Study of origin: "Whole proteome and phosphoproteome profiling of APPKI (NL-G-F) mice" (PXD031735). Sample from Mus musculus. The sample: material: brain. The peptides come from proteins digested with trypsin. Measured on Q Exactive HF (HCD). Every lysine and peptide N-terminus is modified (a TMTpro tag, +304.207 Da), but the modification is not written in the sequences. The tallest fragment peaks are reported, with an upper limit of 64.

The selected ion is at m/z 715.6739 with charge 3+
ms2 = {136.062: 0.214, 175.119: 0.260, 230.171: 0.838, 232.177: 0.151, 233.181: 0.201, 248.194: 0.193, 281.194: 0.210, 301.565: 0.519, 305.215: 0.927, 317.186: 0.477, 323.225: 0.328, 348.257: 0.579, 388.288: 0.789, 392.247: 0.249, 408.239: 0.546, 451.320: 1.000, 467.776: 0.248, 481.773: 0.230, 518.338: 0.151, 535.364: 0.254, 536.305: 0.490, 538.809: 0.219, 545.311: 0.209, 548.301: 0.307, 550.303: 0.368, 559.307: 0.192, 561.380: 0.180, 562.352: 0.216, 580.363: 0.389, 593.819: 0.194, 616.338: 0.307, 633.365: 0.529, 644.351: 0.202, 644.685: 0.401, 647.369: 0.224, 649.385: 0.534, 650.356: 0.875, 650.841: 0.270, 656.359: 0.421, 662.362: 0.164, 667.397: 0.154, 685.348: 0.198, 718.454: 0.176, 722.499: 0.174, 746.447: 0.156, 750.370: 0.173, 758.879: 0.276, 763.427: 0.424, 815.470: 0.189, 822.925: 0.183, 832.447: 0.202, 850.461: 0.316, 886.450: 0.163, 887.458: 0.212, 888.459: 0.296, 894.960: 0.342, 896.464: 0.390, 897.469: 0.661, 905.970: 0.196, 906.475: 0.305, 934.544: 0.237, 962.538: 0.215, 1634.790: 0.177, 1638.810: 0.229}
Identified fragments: 451.320 [y1 +K], 580.363 [y2 +E], 518.338 [b2 +GR], 633.365 [b3 +D], 317.186 [b3++], 746.447 [b4 +L], 562.352 [y2-H2O], 649.385 [y3-H3PO4], 763.427 [y4-H3PO4], 850.461 [y5-H3PO4], 616.338 [b3-NH3], 815.470 [b5-H3PO4], 408.239 [b5-H3PO4++], 962.538 [b6-H3PO4], 481.773 [b6-H3PO4++], 550.303 [b7-H3PO4++], 593.819 [b8-H3PO4++], 650.841 [b9-H3PO4++], 718.454 [a4], 305.215 [tag ion]
Leading candidate: GRDLS[Phospho]FHSNS[Phospho]EK
Est. probability: 99%
Formula: C73[13C]14H141N21[15N]4O33P2 | Mass error: +2.3 ppm | Backbone bonds with an ion: 5 of 11 | Protein match: Immunoglobulin-like domain-containing receptor 2 (Ildr2, B5TVM2) | Protein's organism: Mus musculus | Observed mass: 2144.000 Da | Residues whose order the peaks leave open: G1-R2, S5-S10